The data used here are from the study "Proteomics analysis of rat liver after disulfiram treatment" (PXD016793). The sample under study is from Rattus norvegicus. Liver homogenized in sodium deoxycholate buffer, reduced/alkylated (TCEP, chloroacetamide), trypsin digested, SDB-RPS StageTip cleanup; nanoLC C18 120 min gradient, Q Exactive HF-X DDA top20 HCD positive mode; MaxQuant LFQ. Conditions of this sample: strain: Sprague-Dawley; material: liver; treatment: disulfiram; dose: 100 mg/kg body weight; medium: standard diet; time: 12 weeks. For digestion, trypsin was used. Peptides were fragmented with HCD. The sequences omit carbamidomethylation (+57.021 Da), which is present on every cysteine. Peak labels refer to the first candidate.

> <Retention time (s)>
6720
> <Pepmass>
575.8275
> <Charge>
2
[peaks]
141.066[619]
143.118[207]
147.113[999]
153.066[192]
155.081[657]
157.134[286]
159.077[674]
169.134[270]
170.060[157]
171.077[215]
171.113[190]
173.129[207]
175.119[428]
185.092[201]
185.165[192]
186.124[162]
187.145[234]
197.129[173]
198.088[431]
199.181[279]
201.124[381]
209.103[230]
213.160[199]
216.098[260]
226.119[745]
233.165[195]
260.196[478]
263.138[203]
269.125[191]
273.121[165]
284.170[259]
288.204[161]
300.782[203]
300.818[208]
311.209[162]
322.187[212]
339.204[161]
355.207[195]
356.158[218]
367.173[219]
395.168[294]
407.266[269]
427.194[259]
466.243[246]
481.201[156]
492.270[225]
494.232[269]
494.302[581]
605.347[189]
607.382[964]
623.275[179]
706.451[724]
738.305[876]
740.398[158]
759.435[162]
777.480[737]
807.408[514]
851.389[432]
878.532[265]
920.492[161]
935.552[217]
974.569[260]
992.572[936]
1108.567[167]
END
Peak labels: 141.066 b2-H2O; 143.118 internal AV-CO; 147.113 y1; 159.077 b2; 171.113 internal AV; 173.129 internal LS-CO; 185.165 internal VL-CO; 198.088 b3-H2O; 201.124 internal LS; 213.160 internal VL; 216.098 b3; 260.196 y2; 273.121 b4; 356.158 b5-H2O; 407.266 y3; 427.194 b6-H2O; 494.302 y4; 607.382 y5; 706.451 y6; 777.480 y7; 878.532 y8; 935.552 y9; 974.569 y10-H2O; 992.572 y10
Candidates:
- GTGGTAVLSFLK - very high
Molecular formula: C52H87N13O16
Explained intensity: 50%
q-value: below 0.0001
Taxon: Rattus norvegicus
Likely co-fragmented peptide: AADHVEDLPGALSTLSDLHAHK, charge 4, m/z 575.04; its peaks: 284.170 y2; 355.207 y3; 395.168 b4; 492.270 y4; 623.275 b6; 738.305 b7; 807.408 y7; 851.389 b8; 920.492 y8